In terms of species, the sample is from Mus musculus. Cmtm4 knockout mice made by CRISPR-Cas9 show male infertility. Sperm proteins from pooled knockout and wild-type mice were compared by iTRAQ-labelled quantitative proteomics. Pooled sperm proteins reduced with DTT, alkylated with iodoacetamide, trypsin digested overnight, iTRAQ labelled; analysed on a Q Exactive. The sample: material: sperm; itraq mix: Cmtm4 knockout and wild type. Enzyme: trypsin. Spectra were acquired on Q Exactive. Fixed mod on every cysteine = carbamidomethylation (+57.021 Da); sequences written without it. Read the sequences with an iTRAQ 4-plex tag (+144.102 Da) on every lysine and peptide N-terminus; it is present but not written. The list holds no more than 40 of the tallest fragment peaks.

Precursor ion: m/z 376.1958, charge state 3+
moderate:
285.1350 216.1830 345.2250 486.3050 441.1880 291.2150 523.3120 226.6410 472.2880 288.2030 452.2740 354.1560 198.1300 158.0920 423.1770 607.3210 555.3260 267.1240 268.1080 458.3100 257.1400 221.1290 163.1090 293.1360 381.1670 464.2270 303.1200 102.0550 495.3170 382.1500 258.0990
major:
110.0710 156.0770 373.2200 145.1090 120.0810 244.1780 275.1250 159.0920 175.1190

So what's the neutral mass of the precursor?
Evaluating 3 × (m/z − 1.00728) gives 1125.566 Da.

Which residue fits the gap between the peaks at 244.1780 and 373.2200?
The observed gap, 129.0420, agrees with the residue mass of glutamate (E), 129.0426.

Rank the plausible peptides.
{"VELSNFHH": "very strong, 98%"}

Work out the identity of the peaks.
y1 (156.08), y2 (293.14), b1 (244.18), b2 (373.22), b3 (486.31), y2-H2O (275.13), b4-H2O (555.33), a1 (216.18), a2 (345.23), a3 (458.31), internal-FH-CO (257.14), internal-FH (285.14), Imm-E (102.06), Imm-H (110.07), Imm-F (120.08), tag ion (145.11)